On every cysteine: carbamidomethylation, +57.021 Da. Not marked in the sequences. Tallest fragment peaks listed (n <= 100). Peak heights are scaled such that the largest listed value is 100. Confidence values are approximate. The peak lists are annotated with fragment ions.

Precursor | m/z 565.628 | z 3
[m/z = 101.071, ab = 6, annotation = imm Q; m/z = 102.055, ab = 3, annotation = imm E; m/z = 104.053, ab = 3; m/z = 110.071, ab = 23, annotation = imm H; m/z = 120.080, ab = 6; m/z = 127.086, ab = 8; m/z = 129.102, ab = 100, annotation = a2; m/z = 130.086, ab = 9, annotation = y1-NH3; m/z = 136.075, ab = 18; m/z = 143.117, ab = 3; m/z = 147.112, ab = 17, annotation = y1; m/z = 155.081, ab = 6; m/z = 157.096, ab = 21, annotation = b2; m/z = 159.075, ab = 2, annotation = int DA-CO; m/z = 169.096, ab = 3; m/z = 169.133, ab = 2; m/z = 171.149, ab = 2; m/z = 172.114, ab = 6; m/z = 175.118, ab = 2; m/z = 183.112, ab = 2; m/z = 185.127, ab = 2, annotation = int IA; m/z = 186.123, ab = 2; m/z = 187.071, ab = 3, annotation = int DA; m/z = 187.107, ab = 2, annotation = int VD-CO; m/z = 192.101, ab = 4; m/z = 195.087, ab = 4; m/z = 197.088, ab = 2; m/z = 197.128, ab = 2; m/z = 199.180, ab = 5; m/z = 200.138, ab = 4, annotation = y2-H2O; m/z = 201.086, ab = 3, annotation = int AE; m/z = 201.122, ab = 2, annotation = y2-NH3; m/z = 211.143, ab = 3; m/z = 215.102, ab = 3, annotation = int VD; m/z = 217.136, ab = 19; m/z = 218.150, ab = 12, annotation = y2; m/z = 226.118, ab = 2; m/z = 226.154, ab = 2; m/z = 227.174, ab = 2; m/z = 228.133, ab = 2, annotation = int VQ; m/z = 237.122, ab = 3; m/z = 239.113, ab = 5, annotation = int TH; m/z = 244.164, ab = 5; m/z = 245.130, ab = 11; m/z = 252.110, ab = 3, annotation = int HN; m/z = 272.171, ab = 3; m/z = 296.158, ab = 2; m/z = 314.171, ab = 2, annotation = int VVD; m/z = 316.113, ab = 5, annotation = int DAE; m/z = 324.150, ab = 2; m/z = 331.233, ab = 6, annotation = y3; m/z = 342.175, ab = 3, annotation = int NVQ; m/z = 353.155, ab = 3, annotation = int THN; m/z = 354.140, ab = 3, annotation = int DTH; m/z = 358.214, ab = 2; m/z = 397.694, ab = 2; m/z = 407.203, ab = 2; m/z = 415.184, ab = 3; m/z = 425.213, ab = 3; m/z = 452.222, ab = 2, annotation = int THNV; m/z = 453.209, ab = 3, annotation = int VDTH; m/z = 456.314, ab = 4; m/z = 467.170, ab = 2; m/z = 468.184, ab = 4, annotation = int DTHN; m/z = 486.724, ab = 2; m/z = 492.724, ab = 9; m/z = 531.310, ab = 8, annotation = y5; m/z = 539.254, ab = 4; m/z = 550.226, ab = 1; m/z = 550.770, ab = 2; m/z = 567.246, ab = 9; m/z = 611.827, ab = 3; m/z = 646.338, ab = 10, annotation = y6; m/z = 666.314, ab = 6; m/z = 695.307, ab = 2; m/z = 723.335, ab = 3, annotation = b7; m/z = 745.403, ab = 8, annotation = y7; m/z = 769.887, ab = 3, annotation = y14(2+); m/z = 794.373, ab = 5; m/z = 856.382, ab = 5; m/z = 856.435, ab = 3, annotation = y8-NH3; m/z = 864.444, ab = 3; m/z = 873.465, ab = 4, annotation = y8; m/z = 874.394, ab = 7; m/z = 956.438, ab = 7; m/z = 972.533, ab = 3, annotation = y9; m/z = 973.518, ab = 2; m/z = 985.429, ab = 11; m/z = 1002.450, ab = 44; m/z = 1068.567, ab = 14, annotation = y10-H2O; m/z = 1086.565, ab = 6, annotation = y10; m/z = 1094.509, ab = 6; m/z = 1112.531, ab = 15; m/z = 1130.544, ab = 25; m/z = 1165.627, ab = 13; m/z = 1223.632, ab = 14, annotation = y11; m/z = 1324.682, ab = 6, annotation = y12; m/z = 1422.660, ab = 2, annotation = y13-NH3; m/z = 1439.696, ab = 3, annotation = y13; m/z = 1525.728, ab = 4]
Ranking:
* GVVDTHNVQVDAEIAK [99%]
PTMs: none
Formula: C72H119N21O26
Monoisotopic mass: 1693.8635 Da
Matched intensity: 50%
Bonds covered: 13 of 15
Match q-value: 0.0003
Order not shown by the fragments: G1-V2, A12-E13

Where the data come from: Proteins were subjected to digestion with trypsin. Instrument used: Q Exactive. Charge deconvolution was applied to those fragments whose charge was readable.